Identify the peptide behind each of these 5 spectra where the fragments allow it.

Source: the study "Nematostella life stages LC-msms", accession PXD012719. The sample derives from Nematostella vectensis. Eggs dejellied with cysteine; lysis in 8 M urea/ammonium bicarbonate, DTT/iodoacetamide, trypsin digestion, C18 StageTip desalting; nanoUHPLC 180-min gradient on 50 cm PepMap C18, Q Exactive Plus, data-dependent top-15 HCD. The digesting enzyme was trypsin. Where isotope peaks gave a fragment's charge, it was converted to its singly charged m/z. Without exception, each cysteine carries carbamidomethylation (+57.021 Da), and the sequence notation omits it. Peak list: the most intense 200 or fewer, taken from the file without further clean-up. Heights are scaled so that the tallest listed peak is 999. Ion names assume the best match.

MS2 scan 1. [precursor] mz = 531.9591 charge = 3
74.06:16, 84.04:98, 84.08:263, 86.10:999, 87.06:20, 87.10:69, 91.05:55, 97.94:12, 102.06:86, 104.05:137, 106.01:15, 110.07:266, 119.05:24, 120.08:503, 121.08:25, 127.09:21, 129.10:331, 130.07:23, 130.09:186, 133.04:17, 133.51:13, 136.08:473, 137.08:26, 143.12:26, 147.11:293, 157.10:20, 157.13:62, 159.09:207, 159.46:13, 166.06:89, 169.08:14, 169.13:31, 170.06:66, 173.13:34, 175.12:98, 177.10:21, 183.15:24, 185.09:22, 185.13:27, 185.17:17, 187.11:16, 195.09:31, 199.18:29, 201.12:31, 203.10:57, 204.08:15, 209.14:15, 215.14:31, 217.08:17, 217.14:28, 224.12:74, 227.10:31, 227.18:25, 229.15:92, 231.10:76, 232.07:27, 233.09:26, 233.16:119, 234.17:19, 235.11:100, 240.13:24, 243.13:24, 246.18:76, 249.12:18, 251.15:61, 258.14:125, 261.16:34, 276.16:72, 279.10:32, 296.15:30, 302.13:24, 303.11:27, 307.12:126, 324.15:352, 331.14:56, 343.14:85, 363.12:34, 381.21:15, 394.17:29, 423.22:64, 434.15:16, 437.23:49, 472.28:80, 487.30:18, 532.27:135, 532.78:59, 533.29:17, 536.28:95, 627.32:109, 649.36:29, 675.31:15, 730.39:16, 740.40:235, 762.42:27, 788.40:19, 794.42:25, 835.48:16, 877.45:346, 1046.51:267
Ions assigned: -
Candidate: no reliable match

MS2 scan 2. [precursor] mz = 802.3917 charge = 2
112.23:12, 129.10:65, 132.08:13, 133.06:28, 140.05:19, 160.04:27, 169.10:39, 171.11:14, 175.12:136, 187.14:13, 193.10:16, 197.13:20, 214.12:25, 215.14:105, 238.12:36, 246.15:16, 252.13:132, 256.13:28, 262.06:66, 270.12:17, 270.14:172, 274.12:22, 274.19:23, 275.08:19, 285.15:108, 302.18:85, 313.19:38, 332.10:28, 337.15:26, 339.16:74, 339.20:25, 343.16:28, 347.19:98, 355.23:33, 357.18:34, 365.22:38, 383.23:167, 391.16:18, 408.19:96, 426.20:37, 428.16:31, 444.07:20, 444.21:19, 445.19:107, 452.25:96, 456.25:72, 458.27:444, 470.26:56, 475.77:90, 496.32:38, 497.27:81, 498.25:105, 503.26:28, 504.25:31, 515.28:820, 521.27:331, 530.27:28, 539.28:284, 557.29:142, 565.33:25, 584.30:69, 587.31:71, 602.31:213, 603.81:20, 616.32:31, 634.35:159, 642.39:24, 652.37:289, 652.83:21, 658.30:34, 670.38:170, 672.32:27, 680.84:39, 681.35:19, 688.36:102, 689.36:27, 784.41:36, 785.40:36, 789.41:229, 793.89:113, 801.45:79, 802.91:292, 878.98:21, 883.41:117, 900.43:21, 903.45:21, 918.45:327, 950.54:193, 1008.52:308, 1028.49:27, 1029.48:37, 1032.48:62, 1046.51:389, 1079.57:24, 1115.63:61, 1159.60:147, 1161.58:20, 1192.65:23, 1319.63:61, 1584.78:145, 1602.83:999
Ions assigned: -
Candidate: unassigned

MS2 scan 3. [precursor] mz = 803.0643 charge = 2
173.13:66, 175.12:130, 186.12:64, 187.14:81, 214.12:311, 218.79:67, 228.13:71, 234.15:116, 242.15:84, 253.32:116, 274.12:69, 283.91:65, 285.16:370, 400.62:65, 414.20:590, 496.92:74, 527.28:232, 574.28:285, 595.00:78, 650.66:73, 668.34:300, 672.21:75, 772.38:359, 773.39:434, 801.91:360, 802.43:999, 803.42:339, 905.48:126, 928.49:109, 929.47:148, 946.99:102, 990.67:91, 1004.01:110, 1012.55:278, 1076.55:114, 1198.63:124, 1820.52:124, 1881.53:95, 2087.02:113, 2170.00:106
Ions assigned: -
Candidate: no reliable match

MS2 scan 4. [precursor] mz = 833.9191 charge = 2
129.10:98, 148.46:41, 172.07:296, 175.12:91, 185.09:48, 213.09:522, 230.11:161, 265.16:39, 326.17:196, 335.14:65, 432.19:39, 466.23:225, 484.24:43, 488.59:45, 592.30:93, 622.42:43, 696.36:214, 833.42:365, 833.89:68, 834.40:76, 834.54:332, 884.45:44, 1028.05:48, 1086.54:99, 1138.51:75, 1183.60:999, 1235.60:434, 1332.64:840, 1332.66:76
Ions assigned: -
Candidate: not identified

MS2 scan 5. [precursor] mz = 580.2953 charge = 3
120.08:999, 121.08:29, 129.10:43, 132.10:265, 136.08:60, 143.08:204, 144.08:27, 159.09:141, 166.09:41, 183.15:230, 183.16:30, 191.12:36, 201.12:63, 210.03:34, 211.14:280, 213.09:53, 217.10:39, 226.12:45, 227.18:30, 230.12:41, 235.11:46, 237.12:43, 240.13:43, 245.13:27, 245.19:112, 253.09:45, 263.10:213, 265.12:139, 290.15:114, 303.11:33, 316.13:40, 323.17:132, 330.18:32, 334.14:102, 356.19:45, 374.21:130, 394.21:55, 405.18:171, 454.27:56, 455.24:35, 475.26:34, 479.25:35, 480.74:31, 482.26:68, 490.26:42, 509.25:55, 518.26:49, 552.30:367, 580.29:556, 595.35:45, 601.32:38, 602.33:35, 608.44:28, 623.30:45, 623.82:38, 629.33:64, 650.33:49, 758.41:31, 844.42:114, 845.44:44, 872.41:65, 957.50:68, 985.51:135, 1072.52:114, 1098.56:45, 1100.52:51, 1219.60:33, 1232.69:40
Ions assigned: -
Candidate: no confident match